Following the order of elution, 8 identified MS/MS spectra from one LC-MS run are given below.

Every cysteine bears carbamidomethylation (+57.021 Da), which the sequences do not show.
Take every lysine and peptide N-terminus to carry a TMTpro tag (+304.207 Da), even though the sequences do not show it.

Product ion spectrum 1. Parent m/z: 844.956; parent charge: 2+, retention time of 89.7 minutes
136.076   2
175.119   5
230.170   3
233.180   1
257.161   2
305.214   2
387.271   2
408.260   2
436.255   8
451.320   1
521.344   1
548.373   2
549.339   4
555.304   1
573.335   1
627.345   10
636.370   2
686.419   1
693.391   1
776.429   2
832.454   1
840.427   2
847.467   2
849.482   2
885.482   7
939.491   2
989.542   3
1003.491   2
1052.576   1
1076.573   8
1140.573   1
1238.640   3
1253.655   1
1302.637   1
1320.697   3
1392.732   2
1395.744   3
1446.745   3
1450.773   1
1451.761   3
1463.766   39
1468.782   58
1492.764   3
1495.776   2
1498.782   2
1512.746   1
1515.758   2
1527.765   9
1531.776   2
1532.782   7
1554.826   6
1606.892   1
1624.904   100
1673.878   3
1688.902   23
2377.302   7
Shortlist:
  MISGM(ox)YLGEIVR (good, 90%)
Modified residues: oxidation on M5
Monoisotopic mass: 1687.8962 Da
Fragment annotation:
136.076   2 = imm(Y)
175.119   5 = y(1)
230.170   3 = ?
233.180   1 = ?
257.161   2 = y(2)-NH3
305.214   2 = intact tag
387.271   2 = y(3)
408.260   2 = a(1)
436.255   8 = b(1)
451.320   1 = ?
521.344   1 = a(2)
548.373   2 = ?
549.339   4 = b(2)
555.304   1 = ?
573.335   1 = y(5)
627.345   10 = ?
636.370   2 = b(3)
686.419   1 = y(6)
693.391   1 = b(4)
776.429   2 = b(5)-CH4SO
832.454   1 = y(7)-NH3
840.427   2 = b(5)
847.467   2 = ?
849.482   2 = y(7)
885.482   7 = ?
939.491   2 = b(6)-CH4SO
989.542   3 = y(9)-CH4SO
1003.491   2 = b(6)
1052.576   1 = b(7)-CH4SO
1076.573   8 = y(10)-CH4SO
1140.573   1 = y(10)
1238.640   3 = b(9)-CH4SO
1253.655   1 = y(11)
1302.637   1 = b(9)
1320.697   3 = ?
1392.732   2 = ?
1395.744   3 = ?
1446.745   3 = ?
1450.773   1 = ?
1451.761   3 = ?
1463.766   39 = ?
1468.782   58 = ?
1492.764   3 = ?
1495.776   2 = ?
1498.782   2 = ?
1512.746   1 = ?
1515.758   2 = ?
1527.765   9 = ?
1531.776   2 = ?
1532.782   7 = ?
1554.826   6 = ?
1606.892   1 = ?
1624.904   100 = ?
1673.878   3 = ?
1688.902   23 = prec
2377.302   7 = ?

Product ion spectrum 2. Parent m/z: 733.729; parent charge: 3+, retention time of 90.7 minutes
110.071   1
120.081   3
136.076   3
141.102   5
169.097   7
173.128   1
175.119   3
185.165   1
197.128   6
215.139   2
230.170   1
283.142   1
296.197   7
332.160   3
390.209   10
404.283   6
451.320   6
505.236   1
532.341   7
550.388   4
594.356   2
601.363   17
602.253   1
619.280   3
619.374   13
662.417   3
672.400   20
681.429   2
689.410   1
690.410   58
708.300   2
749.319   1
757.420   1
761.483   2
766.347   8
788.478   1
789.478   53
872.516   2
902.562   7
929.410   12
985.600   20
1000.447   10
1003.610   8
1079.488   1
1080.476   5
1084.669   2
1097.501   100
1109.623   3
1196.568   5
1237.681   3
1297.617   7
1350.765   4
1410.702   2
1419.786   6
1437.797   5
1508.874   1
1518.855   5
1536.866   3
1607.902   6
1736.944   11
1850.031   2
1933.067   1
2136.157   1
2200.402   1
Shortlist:
  VQSAVITVPAYFNDSQR (firm, 99%)
Modified residues: only the fixed ones
Monoisotopic mass: 2198.1656 Da
Source protein: Heat shock-related 70 kDa protein 2 (Hspa2, P14659)
Fragment annotation:
110.071   1 = ?
120.081   3 = imm(F)
136.076   3 = imm(Y)
141.102   5 = int PA-CO
169.097   7 = int PA
173.128   1 = ?
175.119   3 = y(1)
185.165   1 = ?
197.128   6 = int VP
215.139   2 = int IT
230.170   1 = ?
283.142   1 = ?
296.197   7 = ?
332.160   3 = int PAY
390.209   10 = y(3)
404.283   6 = b(1)
451.320   6 = ?
505.236   1 = y(4)
532.341   7 = b(2)
550.388   4 = ?
594.356   2 = ?
601.363   17 = b(3)-H2O
602.253   1 = y(5)-NH3
619.280   3 = y(5)
619.374   13 = b(3)
662.417   3 = a(4)
672.400   20 = b(4)-H2O
681.429   2 = ?
689.410   1 = ?
690.410   58 = b(4)
708.300   2 = int PAYFND
749.319   1 = y(6)-NH3
757.420   1 = ?
761.483   2 = a(5)
766.347   8 = y(6)
788.478   1 = ?
789.478   53 = b(5)
872.516   2 = ?
902.562   7 = b(6)
929.410   12 = y(7)
985.600   20 = b(7)-H2O
1000.447   10 = y(8)
1003.610   8 = b(7)
1079.488   1 = y(9)-H2O
1080.476   5 = y(9)-NH3
1084.669   2 = b(8)-H2O
1097.501   100 = y(9)
1109.623   3 = ?
1196.568   5 = y(10)
1237.681   3 = ?
1297.617   7 = y(11)
1350.765   4 = ?
1410.702   2 = y(12)
1419.786   6 = ?
1437.797   5 = ?
1508.874   1 = ?
1518.855   5 = ?
1536.866   3 = ?
1607.902   6 = ?
1736.944   11 = ?
1850.031   2 = ?
1933.067   1 = ?
2136.157   1 = ?
2200.402   1 = ?

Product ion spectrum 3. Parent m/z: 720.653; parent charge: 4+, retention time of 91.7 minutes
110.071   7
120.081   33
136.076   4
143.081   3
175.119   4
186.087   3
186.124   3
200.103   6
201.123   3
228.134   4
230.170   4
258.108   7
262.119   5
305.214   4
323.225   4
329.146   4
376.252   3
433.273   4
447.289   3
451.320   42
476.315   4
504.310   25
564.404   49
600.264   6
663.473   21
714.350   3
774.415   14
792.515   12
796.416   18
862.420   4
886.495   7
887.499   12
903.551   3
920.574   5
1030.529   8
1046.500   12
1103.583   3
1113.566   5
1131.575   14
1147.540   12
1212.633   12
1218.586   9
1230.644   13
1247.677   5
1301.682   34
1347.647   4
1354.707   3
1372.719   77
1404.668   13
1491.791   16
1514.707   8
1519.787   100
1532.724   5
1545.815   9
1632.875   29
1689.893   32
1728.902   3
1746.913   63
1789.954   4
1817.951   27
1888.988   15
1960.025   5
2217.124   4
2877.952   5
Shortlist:
  YGAAEPHTVAAFLGGAAAQEVIK (firm, 99%)
Modified residues: only the fixed ones
Monoisotopic mass: 2878.5838 Da
Fragment annotation:
110.071   7 = imm(H)
120.081   33 = imm(F)
136.076   4 = imm(Y)
143.081   3 = int AA
175.119   4 = ?
186.087   3 = int GGA
186.124   3 = ?
200.103   6 = int AQ
201.123   3 = int TV
228.134   4 = int LGG
230.170   4 = ?
258.108   7 = int QE
262.119   5 = ?
305.214   4 = intact tag
323.225   4 = ?
329.146   4 = int AQE
376.252   3 = ?
433.273   4 = ?
447.289   3 = ?
451.320   42 = y(1)
476.315   4 = ?
504.310   25 = ?
564.404   49 = y(2)
600.264   6 = ?
663.473   21 = y(3)
714.350   3 = ?
774.415   14 = ?
792.515   12 = y(4)
796.416   18 = b(5)
862.420   4 = ?
886.495   7 = ?
887.499   12 = ?
903.551   3 = y(5)-NH3
920.574   5 = y(5)
1030.529   8 = b(7)
1046.500   12 = ?
1103.583   3 = a(8)
1113.566   5 = b(8)-H2O
1131.575   14 = b(8)
1147.540   12 = ?
1212.633   12 = b(9)-H2O
1218.586   9 = ?
1230.644   13 = b(9)
1247.677   5 = ?
1301.682   34 = b(10)
1347.647   4 = ?
1354.707   3 = b(11)-H2O
1372.719   77 = b(11)
1404.668   13 = ?
1491.791   16 = a(12)
1514.707   8 = ?
1519.787   100 = b(12)
1532.724   5 = ?
1545.815   9 = ?
1632.875   29 = b(13)
1689.893   32 = b(14)
1728.902   3 = b(15)-H2O
1746.913   63 = b(15)
1789.954   4 = a(16)
1817.951   27 = b(16)
1888.988   15 = b(17)
1960.025   5 = b(18)
2217.124   4 = b(20)
2877.952   5 = ?

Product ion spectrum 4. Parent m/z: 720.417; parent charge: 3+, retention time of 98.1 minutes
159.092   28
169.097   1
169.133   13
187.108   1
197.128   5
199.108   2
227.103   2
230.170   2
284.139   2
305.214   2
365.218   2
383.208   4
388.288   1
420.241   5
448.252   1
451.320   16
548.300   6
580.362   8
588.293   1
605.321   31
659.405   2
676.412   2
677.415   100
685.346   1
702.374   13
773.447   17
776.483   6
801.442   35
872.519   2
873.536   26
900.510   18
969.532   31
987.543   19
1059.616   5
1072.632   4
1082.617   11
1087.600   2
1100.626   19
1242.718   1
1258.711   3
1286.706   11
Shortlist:
  DQGPVVSLWPVPEK (firm, 99%)
Modified residues: only the fixed ones
Monoisotopic mass: 2158.2283 Da
Source protein: Glycerophosphocholine cholinephosphodiesterase ENPP6 (Enpp6, B0BND0)
Fragment annotation:
159.092   28 = imm(W)
169.097   1 = int VS-H2O
169.133   13 = int PV-CO
187.108   1 = int VS
197.128   5 = int PV
199.108   2 = int PE-CO
227.103   2 = int PE
230.170   2 = ?
284.139   2 = int WP
305.214   2 = intact tag
365.218   2 = ?
383.208   4 = int WPV
388.288   1 = ?
420.241   5 = b(1)
448.252   1 = ?
451.320   16 = y(1)
548.300   6 = b(2)
580.362   8 = y(2)
588.293   1 = b(3)-NH3
605.321   31 = b(3)
659.405   2 = y(3)-H2O
676.412   2 = ?
677.415   100 = y(3)
685.346   1 = b(4)-NH3
702.374   13 = b(4)
773.447   17 = a(5)
776.483   6 = y(4)
801.442   35 = b(5)
872.519   2 = a(6)
873.536   26 = y(5)
900.510   18 = b(6)
969.532   31 = b(7)-H2O
987.543   19 = b(7)
1059.616   5 = y(6)
1072.632   4 = a(8)
1082.617   11 = b(8)-H2O
1087.600   2 = ?
1100.626   19 = b(8)
1242.718   1 = ?
1258.711   3 = a(9)
1286.706   11 = b(9)

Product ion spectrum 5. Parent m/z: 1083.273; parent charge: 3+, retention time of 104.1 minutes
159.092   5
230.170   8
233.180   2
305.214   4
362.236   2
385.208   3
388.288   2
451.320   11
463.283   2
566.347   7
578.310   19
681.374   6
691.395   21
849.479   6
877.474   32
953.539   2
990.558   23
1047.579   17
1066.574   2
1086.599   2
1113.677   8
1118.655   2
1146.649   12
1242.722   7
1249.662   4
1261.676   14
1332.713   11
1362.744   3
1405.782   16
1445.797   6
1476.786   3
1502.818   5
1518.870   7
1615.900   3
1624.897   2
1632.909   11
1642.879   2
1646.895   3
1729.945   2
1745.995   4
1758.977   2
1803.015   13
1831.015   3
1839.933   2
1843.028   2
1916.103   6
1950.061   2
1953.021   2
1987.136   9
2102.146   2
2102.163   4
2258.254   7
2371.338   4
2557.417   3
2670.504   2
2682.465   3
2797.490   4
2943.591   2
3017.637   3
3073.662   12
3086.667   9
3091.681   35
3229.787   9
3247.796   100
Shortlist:
  GTDLWLGVDALGLNIYEKDDK (firm, 99%)
Modified residues: only the fixed ones
Monoisotopic mass: 3246.7958 Da
Source protein: Ezrin (Ezr, P31977)
Fragment annotation:
159.092   5 = imm(W)
230.170   8 = ?
233.180   2 = ?
305.214   4 = intact tag
362.236   2 = b(1)
385.208   3 = int LGVD
388.288   2 = ?
451.320   11 = y(1)
463.283   2 = b(2)
566.347   7 = y(2)
578.310   19 = b(3)
681.374   6 = y(3)
691.395   21 = b(4)
849.479   6 = a(5)
877.474   32 = b(5)
953.539   2 = ?
990.558   23 = b(6)
1047.579   17 = b(7)
1066.574   2 = ?
1086.599   2 = ?
1113.677   8 = y(4)
1118.655   2 = a(8)
1146.649   12 = b(8)
1242.722   7 = y(5)
1249.662   4 = ?
1261.676   14 = b(9)
1332.713   11 = b(10)
1362.744   3 = ?
1405.782   16 = y(6)
1445.797   6 = b(11)
1476.786   3 = ?
1502.818   5 = b(12)
1518.870   7 = y(7)
1615.900   3 = b(13)
1624.897   2 = ?
1632.909   11 = y(8)
1642.879   2 = ?
1646.895   3 = ?
1729.945   2 = b(14)
1745.995   4 = y(9)
1758.977   2 = ?
1803.015   13 = y(10)
1831.015   3 = ?
1839.933   2 = ?
1843.028   2 = b(15)
1916.103   6 = y(11)
1950.061   2 = ?
1953.021   2 = ?
1987.136   9 = y(12)
2102.146   2 = ?
2102.163   4 = y(13)
2258.254   7 = y(15)
2371.338   4 = y(16)
2557.417   3 = y(17)
2670.504   2 = y(18)
2682.465   3 = b(19)
2797.490   4 = b(20)
2943.591   2 = ?
3017.637   3 = ?
3073.662   12 = ?
3086.667   9 = ?
3091.681   35 = ?
3229.787   9 = ?
3247.796   100 = prec

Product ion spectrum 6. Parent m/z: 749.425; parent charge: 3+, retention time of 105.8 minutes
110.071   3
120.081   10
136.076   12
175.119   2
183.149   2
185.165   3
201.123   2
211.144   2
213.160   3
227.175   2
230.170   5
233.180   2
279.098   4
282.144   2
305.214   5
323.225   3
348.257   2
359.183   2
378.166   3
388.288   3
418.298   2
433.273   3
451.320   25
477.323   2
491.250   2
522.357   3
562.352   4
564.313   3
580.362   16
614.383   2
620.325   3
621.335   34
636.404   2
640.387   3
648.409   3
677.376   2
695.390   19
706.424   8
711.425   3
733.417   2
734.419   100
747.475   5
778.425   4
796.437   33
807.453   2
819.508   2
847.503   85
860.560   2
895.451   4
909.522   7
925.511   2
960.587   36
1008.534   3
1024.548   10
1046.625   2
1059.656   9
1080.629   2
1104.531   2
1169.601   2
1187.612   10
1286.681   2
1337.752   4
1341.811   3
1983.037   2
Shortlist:
  GAMGIILVYDITDEK (firm, 99%)
Modified residues: only the fixed ones
Monoisotopic mass: 2245.2525 Da
Source protein: Ras-related protein Rab-13 (Rab13, P35286)
Fragment annotation:
110.071   3 = ?
120.081   10 = ?
136.076   12 = imm(Y)
175.119   2 = ?
183.149   2 = ?
185.165   3 = int LV-CO
201.123   2 = ?
211.144   2 = ?
213.160   3 = int LV
227.175   2 = int II
230.170   5 = ?
233.180   2 = ?
279.098   4 = int YD
282.144   2 = ?
305.214   5 = intact tag
323.225   3 = ?
348.257   2 = ?
359.183   2 = ?
378.166   3 = int VYD
388.288   3 = ?
418.298   2 = ?
433.273   3 = b(2)
451.320   25 = y(1)
477.323   2 = ?
491.250   2 = int LVYD
522.357   3 = ?
562.352   4 = y(2)-H2O
564.313   3 = b(3)
580.362   16 = y(2)
614.383   2 = ?
620.325   3 = ?
621.335   34 = b(4)
636.404   2 = ?
640.387   3 = ?
648.409   3 = ?
677.376   2 = y(3)-H2O
695.390   19 = y(3)
706.424   8 = a(5)
711.425   3 = ?
733.417   2 = ?
734.419   100 = b(5)
747.475   5 = ?
778.425   4 = y(4)-H2O
796.437   33 = y(4)
807.453   2 = ?
819.508   2 = a(6)
847.503   85 = b(6)
860.560   2 = ?
895.451   4 = ?
909.522   7 = y(5)
925.511   2 = ?
960.587   36 = b(7)
1008.534   3 = ?
1024.548   10 = y(6)
1046.625   2 = ?
1059.656   9 = b(8)
1080.629   2 = ?
1104.531   2 = ?
1169.601   2 = y(7)-H2O
1187.612   10 = y(7)
1286.681   2 = y(8)
1337.752   4 = b(10)
1341.811   3 = ?
1983.037   2 = ?

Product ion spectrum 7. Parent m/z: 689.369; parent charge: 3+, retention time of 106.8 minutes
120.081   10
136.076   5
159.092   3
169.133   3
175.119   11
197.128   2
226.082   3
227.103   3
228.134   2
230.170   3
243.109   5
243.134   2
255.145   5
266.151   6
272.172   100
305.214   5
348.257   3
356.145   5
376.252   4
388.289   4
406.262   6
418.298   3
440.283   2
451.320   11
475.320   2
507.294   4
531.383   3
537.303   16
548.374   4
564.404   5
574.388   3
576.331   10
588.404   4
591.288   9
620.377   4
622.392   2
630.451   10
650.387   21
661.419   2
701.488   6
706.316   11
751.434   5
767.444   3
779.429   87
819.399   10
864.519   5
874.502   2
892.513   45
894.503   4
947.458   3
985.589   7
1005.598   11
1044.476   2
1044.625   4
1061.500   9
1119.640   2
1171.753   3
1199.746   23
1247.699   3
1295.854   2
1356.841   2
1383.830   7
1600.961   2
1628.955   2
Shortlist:
  TMLELINQLDGFDPR (firm, 99%)
Modified residues: only the fixed ones
Monoisotopic mass: 2065.0839 Da
Source protein: 26S proteasome regulatory subunit 7 (Psmc2, Q63347)
Fragment annotation:
120.081   10 = imm(F)
136.076   5 = ?
159.092   3 = ?
169.133   3 = ?
175.119   11 = y(1)
197.128   2 = ?
226.082   3 = ?
227.103   3 = ?
228.134   2 = int IN
230.170   3 = ?
243.109   5 = int NQ
243.134   2 = int LE
255.145   5 = y(2)-NH3
266.151   6 = ?
272.172   100 = y(2)
305.214   5 = intact tag
348.257   3 = ?
356.145   5 = ?
376.252   4 = ?
388.289   4 = ?
406.262   6 = b(1)
418.298   3 = ?
440.283   2 = ?
451.320   11 = ?
475.320   2 = ?
507.294   4 = ?
531.383   3 = ?
537.303   16 = b(2)
548.374   4 = ?
564.404   5 = ?
574.388   3 = ?
576.331   10 = ?
588.404   4 = ?
591.288   9 = y(5)
620.377   4 = ?
622.392   2 = a(3)
630.451   10 = ?
650.387   21 = b(3)
661.419   2 = ?
701.488   6 = ?
706.316   11 = y(6)
751.434   5 = a(4)
767.444   3 = ?
779.429   87 = b(4)
819.399   10 = y(7)
864.519   5 = a(5)
874.502   2 = b(5)-H2O
892.513   45 = b(5)
894.503   4 = ?
947.458   3 = y(8)
985.589   7 = ?
1005.598   11 = b(6)
1044.476   2 = y(9)-NH3
1044.625   4 = ?
1061.500   9 = y(9)
1119.640   2 = b(7)
1171.753   3 = ?
1199.746   23 = ?
1247.699   3 = b(8)
1295.854   2 = ?
1356.841   2 = ?
1383.830   7 = ?
1600.961   2 = ?
1628.955   2 = ?

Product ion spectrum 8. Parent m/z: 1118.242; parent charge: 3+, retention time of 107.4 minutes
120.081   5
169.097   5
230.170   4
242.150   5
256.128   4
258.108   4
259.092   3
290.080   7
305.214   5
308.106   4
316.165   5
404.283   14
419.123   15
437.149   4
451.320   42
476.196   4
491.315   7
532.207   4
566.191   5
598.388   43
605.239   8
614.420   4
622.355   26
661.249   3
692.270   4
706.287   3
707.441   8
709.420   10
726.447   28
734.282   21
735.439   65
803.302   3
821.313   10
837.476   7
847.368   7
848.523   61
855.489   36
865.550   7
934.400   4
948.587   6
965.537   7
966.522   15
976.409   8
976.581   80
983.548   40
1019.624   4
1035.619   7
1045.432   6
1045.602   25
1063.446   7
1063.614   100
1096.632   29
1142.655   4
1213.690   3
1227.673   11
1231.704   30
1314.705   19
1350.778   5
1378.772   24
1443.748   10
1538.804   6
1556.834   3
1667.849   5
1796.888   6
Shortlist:
  VSMILQSPAFCEELESMIQEQFK (firm, 99%)
Modified residues: only the fixed ones
Monoisotopic mass: 3351.7050 Da
Source protein: Alpha-adducin (Add1, Q63028)
Fragment annotation:
120.081   5 = imm(F)
169.097   5 = int PA
230.170   4 = ?
242.150   5 = int LQ
256.128   4 = int SPA
258.108   4 = int QE
259.092   3 = int EE
290.080   7 = int CE
305.214   5 = intact tag
308.106   4 = int FC
316.165   5 = int PAF
404.283   14 = b(1)
419.123   15 = int CEE
437.149   4 = int FCE
451.320   42 = y(1)
476.196   4 = int PAFC
491.315   7 = b(2)
532.207   4 = int CEEL
566.191   5 = int FCEE
598.388   43 = y(2)
605.239   8 = int PAFCE
614.420   4 = ?
622.355   26 = b(3)
661.249   3 = ?
692.270   4 = ?
706.287   3 = ?
707.441   8 = a(4)
709.420   10 = y(3)-NH3
726.447   28 = y(3)
734.282   21 = int PAFCEE
735.439   65 = b(4)
803.302   3 = ?
821.313   10 = ?
837.476   7 = y(4)-H2O
847.368   7 = ?
848.523   61 = b(5)
855.489   36 = y(4)
865.550   7 = ?
934.400   4 = ?
948.587   6 = a(6)
965.537   7 = y(5)-H2O
966.522   15 = y(5)-NH3
976.409   8 = ?
976.581   80 = b(6)
983.548   40 = y(5)
1019.624   4 = ?
1035.619   7 = a(7)
1045.432   6 = ?
1045.602   25 = b(7)-H2O
1063.446   7 = ?
1063.614   100 = b(7)
1096.632   29 = y(6)
1142.655   4 = b(8)-H2O
1213.690   3 = b(9)-H2O
1227.673   11 = y(7)
1231.704   30 = b(9)
1314.705   19 = y(8)
1350.778   5 = a(10)
1378.772   24 = b(10)
1443.748   10 = y(9)
1538.804   6 = b(11)
1556.834   3 = y(10)
1667.849   5 = b(12)
1796.888   6 = b(13)

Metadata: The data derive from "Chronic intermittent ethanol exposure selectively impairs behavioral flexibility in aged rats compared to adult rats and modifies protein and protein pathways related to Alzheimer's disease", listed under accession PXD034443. Material from Rattus norvegicus was analysed. The sample: material: hippocampus; time: young adult (8 weeks old at start); tmt mix: ethanol gavage and water gavage rats; fraction: 8. The enzyme used for digestion was trypsin. Instrument used: Q Exactive HF.